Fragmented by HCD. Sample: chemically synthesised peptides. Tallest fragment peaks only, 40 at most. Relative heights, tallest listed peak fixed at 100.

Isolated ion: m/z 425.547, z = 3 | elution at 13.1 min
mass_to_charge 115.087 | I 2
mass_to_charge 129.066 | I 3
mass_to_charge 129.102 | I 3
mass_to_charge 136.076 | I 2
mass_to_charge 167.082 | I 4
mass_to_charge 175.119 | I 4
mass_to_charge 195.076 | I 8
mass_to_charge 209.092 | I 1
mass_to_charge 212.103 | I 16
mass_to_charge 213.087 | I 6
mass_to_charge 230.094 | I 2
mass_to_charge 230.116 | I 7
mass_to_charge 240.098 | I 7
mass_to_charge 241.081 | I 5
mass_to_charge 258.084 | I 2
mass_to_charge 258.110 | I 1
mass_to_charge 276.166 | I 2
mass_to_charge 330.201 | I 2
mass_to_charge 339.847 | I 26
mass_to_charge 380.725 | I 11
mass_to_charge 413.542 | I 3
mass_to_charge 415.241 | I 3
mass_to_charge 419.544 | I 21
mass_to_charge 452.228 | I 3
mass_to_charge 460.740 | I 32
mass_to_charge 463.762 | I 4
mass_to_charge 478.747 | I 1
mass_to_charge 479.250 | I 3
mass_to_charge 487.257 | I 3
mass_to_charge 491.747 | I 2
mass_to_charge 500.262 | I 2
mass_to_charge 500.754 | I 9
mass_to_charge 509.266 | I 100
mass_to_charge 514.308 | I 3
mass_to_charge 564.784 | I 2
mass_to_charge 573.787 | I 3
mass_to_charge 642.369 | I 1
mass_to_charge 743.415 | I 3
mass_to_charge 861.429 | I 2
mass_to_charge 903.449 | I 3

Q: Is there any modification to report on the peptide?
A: Yes, it bears carbamidomethylation on C4.

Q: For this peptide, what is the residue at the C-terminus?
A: R = arginine.

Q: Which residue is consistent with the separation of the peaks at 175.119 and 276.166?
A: Gap 101.047: threonine (T), residue mass 101.048.

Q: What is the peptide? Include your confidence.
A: QEPC[Carbamidomethyl]TQVRTR
How sure: 99%

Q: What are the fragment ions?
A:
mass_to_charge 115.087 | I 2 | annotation unknown
mass_to_charge 129.066 | I 3 | annotation unknown
mass_to_charge 129.102 | I 3 | annotation unknown
mass_to_charge 136.076 | I 2 | annotation unknown
mass_to_charge 167.082 | I 4 | annotation unknown
mass_to_charge 175.119 | I 4 | annotation y1
mass_to_charge 195.076 | I 8 | annotation unknown
mass_to_charge 209.092 | I 1 | annotation unknown
mass_to_charge 212.103 | I 16 | annotation unknown
mass_to_charge 213.087 | I 6 | annotation unknown
mass_to_charge 230.094 | I 2 | annotation unknown
mass_to_charge 230.116 | I 7 | annotation a2
mass_to_charge 240.098 | I 7 | annotation b2-H2O
mass_to_charge 241.081 | I 5 | annotation b2-NH3
mass_to_charge 258.084 | I 2 | annotation unknown
mass_to_charge 258.110 | I 1 | annotation b2
mass_to_charge 276.166 | I 2 | annotation y2
mass_to_charge 330.201 | I 2 | annotation y5++
mass_to_charge 339.847 | I 26 | annotation y8+++
mass_to_charge 380.725 | I 11 | annotation y6++
mass_to_charge 413.542 | I 3 | annotation unknown
mass_to_charge 415.241 | I 3 | annotation y3-NH3
mass_to_charge 419.544 | I 21 | annotation parent-H2O+++
mass_to_charge 452.228 | I 3 | annotation y7-NH3++
mass_to_charge 460.740 | I 32 | annotation y7++
mass_to_charge 463.762 | I 4 | annotation unknown
mass_to_charge 478.747 | I 1 | annotation unknown
mass_to_charge 479.250 | I 3 | annotation unknown
mass_to_charge 487.257 | I 3 | annotation unknown
mass_to_charge 491.747 | I 2 | annotation unknown
mass_to_charge 500.262 | I 2 | annotation y8-H2O++
mass_to_charge 500.754 | I 9 | annotation y8-NH3++
mass_to_charge 509.266 | I 100 | annotation y8++
mass_to_charge 514.308 | I 3 | annotation y4-NH3
mass_to_charge 564.784 | I 2 | annotation y9-H2O++
mass_to_charge 573.787 | I 3 | annotation y9++
mass_to_charge 642.369 | I 1 | annotation y5-NH3
mass_to_charge 743.415 | I 3 | annotation y6-NH3
mass_to_charge 861.429 | I 2 | annotation unknown
mass_to_charge 903.449 | I 3 | annotation y7-NH3